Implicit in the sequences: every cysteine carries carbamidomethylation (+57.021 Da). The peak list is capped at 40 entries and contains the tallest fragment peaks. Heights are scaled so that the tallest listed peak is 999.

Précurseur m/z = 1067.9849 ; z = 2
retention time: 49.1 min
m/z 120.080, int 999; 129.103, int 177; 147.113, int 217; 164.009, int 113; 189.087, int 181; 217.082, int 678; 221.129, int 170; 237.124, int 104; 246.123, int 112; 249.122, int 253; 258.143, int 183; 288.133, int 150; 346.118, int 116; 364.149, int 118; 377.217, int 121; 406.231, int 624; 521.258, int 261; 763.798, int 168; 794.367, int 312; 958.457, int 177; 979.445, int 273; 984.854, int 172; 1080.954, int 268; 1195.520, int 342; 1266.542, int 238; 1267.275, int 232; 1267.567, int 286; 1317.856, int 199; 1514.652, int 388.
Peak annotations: 147.113: y1 +K | 406.231: y4 +TGT | 521.258: y5 +D | 794.367: y7 +CL | 979.445: y9 +GQ | 1195.520: y11 +SE | 1266.542: y12 +A | 1514.652: y14 +TF | 217.082: b2 +SE | 364.149: b3 +F | 129.103: y1-H2O | 189.087: a2 | 221.129: FT-CO internal | 249.122: FT internal | 258.143: TGV internal | 346.118: GQC internal | 120.080: imm. F
Peptide call: SEFTGVTFASEGQCLDTGTK
How sure: 99%
Calculated mass: 2133.9525 Da
Precursor mass error: +1.3 ppm
Matched intensity: 72%
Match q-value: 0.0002
Protein match: FeS assembly protein SufB (sufB, S6A8L7)

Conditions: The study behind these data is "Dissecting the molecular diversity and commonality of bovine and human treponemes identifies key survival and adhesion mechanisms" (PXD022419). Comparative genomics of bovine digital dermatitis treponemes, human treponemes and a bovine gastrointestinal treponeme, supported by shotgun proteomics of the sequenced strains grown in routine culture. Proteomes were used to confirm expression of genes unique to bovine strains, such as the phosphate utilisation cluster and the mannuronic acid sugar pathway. Recorded for this sample: organism: Treponema pedis; material: cell pellet. Proteins were digested with trypsin. What were the spectra measured on? Q Exactive.